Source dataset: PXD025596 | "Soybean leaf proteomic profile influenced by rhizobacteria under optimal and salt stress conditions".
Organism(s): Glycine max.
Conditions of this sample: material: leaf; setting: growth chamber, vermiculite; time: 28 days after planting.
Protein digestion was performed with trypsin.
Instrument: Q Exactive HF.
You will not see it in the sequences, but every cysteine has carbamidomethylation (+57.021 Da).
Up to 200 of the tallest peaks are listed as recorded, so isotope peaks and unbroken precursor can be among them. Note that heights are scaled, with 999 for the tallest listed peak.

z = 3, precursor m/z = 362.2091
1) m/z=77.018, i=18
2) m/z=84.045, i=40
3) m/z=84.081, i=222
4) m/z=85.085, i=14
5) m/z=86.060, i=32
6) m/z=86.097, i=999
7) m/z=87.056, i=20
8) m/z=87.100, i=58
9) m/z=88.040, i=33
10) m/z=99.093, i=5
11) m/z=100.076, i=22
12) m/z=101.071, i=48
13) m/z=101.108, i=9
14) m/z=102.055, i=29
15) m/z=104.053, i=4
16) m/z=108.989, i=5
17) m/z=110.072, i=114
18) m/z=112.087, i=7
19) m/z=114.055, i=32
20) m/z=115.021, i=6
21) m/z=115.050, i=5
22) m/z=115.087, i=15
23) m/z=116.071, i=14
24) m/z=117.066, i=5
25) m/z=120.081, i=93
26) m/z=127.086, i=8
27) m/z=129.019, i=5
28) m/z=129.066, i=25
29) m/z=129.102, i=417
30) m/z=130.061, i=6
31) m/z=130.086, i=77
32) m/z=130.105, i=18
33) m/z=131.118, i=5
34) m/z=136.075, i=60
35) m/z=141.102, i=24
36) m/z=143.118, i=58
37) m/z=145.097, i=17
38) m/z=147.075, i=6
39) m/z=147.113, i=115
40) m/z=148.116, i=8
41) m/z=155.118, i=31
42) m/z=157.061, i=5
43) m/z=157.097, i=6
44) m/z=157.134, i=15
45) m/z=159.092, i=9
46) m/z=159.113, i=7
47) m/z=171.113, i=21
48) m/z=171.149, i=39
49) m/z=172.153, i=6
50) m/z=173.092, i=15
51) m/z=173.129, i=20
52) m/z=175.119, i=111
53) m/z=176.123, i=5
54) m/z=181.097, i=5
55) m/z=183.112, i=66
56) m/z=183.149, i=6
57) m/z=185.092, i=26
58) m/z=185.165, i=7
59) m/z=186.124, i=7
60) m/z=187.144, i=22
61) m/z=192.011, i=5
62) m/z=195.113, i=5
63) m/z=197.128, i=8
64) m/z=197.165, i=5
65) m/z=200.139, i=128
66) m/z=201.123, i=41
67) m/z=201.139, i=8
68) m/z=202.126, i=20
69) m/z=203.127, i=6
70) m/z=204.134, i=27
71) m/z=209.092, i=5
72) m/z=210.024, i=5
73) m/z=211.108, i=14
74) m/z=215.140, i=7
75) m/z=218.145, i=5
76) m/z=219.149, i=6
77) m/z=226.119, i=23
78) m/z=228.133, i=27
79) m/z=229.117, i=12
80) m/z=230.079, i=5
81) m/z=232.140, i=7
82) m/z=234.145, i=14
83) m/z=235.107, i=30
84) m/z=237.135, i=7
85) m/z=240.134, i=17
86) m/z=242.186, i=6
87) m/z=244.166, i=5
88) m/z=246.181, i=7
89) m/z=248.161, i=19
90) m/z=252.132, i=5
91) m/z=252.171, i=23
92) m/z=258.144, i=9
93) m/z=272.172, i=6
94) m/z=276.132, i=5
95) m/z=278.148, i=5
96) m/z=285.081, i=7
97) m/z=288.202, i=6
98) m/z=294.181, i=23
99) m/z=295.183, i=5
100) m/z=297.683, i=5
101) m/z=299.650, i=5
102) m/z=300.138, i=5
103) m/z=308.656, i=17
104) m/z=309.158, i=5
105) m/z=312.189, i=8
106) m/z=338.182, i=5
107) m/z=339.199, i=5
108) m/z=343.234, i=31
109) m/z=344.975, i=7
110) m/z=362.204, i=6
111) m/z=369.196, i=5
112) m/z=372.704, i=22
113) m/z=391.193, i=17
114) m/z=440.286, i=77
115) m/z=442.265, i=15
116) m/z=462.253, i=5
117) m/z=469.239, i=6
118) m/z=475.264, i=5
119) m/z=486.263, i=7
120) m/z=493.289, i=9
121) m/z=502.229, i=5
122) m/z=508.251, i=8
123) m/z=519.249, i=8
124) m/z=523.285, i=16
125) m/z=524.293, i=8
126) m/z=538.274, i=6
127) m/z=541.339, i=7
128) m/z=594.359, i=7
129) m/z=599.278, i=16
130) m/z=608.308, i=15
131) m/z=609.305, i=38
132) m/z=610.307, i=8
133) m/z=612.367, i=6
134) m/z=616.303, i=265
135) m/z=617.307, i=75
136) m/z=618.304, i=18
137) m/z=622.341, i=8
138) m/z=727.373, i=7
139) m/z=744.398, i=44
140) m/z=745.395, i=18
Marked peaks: imm. Q-NH3 at 84.045, imm. K-NH3 at 84.081, imm. K-NH3 13C at 85.085, imm. L/I at 86.097, imm. N at 87.056, imm. L/I 13C at 87.100, imm. D at 88.040, imm. Q at 101.071, imm. K at 101.108, imm. R-NH3 at 112.087, y1 at 175.119, y1 13C at 176.123, a2 at 200.139, b2-NH3 at 211.108, internal-PQ at 226.119, b2 at 228.133, internal-IK at 242.186, y5-H2O 2+ at 299.650, y5 2+ at 308.656, y5 2+ 13C at 309.158, b6-NH3 2+ at 339.199, y6 2+ at 372.704, y3 at 391.193, y8 2+ at 486.263, y4-NH3 at 502.229, y4 at 519.249, y5-NH3 at 599.278, y5 at 616.303, y5 13C at 617.307, y6-NH3 at 727.373, y6 at 744.398, y6 13C at 745.395
Best hit: INIKPQTDR (confidence 98%)
Mods: none
Chemical formula: C46H81N15O15
Share of listed intensity explained: 50%
Backbone bonds with an ion: 7 of 8
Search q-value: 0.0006
Organism: Glycine max
Order taken from the database: T7-D8